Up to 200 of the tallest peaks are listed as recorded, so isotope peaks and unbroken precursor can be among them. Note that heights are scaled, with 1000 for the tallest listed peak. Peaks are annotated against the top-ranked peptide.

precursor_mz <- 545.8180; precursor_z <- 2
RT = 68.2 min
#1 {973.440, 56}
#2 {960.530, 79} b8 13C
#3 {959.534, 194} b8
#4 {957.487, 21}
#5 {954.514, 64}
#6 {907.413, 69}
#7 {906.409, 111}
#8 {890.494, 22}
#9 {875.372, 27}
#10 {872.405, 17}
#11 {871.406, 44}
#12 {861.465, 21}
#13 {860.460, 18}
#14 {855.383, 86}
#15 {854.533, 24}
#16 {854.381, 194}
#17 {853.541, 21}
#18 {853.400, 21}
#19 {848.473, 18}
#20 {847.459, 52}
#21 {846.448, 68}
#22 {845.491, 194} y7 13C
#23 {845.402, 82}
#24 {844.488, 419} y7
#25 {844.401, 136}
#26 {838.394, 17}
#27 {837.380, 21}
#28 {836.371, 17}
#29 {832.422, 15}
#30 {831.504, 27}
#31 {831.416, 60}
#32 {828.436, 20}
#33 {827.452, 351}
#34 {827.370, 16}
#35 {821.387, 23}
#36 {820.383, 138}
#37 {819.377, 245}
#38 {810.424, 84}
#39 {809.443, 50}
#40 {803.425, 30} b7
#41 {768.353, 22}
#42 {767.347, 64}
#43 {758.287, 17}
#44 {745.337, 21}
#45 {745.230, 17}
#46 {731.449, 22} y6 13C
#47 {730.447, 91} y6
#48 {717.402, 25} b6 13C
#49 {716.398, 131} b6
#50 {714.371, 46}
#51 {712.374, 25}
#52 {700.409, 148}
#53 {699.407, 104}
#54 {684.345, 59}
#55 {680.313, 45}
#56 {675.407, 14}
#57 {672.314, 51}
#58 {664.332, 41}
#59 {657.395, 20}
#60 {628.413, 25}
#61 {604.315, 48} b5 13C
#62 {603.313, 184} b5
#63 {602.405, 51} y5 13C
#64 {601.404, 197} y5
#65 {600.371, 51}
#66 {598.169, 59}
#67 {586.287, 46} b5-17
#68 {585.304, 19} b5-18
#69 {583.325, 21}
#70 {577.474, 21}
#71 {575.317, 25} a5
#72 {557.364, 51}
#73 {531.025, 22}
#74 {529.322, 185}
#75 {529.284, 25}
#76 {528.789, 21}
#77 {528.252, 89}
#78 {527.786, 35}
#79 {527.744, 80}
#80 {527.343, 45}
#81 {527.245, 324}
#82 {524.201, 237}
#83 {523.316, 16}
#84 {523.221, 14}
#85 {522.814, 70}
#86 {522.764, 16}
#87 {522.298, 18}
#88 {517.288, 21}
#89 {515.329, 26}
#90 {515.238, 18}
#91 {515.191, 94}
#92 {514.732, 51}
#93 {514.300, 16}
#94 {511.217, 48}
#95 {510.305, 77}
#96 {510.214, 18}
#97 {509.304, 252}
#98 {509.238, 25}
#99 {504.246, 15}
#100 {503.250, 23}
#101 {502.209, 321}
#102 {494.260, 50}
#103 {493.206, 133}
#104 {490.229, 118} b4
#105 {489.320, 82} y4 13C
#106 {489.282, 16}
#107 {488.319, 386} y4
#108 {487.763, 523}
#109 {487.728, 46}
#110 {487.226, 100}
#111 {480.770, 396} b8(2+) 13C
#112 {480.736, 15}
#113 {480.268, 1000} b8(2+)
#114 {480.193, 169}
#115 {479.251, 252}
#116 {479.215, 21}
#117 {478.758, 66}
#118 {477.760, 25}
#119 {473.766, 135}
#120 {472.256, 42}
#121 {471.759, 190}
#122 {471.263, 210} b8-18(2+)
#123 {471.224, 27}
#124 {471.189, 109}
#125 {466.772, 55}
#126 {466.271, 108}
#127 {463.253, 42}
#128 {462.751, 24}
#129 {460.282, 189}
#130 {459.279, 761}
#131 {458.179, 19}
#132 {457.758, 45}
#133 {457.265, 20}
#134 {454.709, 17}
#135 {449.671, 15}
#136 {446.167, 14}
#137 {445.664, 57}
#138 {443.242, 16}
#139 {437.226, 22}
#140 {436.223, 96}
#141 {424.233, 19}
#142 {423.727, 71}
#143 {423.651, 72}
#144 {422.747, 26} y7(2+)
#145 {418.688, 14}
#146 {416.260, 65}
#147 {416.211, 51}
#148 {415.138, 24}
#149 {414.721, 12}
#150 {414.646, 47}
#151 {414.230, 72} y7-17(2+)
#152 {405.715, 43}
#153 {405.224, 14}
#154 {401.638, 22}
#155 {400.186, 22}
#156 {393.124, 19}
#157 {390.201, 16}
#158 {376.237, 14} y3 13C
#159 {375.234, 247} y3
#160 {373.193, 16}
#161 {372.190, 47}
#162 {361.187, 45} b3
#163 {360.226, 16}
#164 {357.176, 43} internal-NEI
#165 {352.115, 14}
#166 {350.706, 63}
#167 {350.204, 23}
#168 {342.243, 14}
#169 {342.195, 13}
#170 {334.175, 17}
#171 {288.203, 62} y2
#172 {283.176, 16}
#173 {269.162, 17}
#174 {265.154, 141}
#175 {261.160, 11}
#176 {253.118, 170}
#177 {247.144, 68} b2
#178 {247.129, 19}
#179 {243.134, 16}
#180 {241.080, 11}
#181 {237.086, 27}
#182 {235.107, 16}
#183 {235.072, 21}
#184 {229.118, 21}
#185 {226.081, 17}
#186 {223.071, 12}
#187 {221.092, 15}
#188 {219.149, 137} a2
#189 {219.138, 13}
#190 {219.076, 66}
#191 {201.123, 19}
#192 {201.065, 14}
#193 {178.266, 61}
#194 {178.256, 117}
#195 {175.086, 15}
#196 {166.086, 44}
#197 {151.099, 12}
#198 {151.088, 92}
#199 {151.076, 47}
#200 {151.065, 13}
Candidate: FVNEIISRI, probability 99%
PTMs: none | Calculated mass: 1089.6182 Da | Precursor error: +2.9 ppm | Bonds covered: 7 of 8 | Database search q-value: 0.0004 | Source protein: DNA mismatch repair protein Msh2 (MSH2, P43246) | Protein positions: 922-930 | Residues the ladder does not order: F1-V2

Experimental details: The specimen is from Homo sapiens. Experimental condition: material: brain tumor tissue; clinical group: medulloblastoma; extract: HLA class I immunoprecipitation (W6/32). Protease treatment was omitted before the peptides were measured. Spectra from Orbitrap Fusion Lumos, fragmentation method CID.